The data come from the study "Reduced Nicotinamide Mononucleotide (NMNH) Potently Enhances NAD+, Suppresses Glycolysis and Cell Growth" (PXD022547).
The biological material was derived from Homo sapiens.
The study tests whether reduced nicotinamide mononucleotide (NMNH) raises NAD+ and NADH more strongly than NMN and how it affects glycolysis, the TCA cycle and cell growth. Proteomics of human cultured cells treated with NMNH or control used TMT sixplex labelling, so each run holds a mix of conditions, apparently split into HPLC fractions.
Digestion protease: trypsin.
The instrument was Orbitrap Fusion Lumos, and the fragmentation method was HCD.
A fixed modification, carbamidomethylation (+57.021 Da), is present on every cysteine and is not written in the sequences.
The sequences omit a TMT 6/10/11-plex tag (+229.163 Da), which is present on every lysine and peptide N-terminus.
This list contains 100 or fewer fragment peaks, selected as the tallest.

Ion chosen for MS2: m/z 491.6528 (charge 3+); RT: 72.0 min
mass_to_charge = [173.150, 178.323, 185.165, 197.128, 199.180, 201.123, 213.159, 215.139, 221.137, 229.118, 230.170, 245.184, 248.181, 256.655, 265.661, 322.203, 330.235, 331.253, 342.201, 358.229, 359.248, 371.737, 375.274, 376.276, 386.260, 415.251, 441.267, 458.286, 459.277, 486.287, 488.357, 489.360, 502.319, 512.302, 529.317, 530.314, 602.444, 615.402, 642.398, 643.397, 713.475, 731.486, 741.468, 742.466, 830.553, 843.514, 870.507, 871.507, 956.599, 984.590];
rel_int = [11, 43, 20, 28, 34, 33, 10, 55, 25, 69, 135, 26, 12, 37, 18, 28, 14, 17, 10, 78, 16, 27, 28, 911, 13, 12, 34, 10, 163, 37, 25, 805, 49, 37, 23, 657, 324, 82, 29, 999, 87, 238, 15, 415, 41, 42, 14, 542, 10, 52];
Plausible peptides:
  QTALVELLK (99%)
Modified residues: only the fixed ones | Molecular formula: C62[13C]8H123N13[15N]2O18 | Matched intensity: 92% | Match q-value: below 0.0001 | Protein's organism: Bos taurus | Precursor neutral mass: 1471.937 Da
Peak labels:
376.276: y1+
489.360: y2+
245.184: y2++
602.444: y3+
731.486: y4+
830.553: y5+
358.229: b1+
459.277: b2+
530.314: b3+
643.397: b4+
742.466: b5+
871.507: b6+
984.590: b7+
359.248: y1-NH3+
713.475: y4-H2O+
441.267: b2-H2O+
512.302: b3-H2O+
330.235: a1+
502.319: a3+
615.402: a4+
843.514: a6+
956.599: a7+
185.165: LV-CO internal
201.123: VE-CO internal
213.159: LV internal
229.118: VE internal
342.201: LVE internal
230.170: tag ion